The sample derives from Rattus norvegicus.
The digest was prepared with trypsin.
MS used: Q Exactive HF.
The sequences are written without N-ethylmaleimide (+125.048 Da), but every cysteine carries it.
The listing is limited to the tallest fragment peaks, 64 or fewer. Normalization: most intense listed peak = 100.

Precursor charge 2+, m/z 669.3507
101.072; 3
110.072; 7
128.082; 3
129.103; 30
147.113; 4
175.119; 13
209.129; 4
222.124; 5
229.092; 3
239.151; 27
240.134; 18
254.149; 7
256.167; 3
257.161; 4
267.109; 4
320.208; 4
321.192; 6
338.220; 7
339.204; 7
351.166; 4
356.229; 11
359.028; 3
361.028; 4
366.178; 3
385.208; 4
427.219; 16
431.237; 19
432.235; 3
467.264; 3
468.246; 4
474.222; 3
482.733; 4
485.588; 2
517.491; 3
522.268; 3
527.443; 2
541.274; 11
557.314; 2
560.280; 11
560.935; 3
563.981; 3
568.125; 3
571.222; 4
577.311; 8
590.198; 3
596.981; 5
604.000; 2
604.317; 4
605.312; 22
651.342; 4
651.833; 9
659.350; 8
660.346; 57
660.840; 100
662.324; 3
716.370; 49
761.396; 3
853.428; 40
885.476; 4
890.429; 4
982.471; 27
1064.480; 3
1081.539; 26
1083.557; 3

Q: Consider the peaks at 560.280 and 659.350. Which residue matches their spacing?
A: The two peaks differ by 99.070; this matches valine (V), residue mass 99.068.

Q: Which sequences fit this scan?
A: QKVEHGVEGAQR
Probability correct: 0.99
Could also be: none found

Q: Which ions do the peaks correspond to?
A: y1 (175.119), y4 (431.237), y5 (560.280), y6 (659.350), y7 (716.370), y8 (853.428), y8++ (427.219), y9 (982.471), y10 (1081.539), y10++ (541.274), b2 (257.161), b3 (356.229), y9-H2O++ (482.733), b2-H2O (239.151), b2-NH3 (240.134), b3-H2O (338.220), b3-NH3 (339.204), b4-H2O (467.264), b4-NH3 (468.246), b5-H2O (604.317), b6-NH3 (662.324), b7-NH3 (761.396), b8-NH3 (890.429), a1 (101.072), precursor-H2O++ (660.346), precursor-NH3++ (660.840), int(EH) (267.109), int(VEH) (366.178), Imm-H (110.072)

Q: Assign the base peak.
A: The ion precursor-NH3++ accounts for m/z 660.840: the whole peptide after loss of ammonia.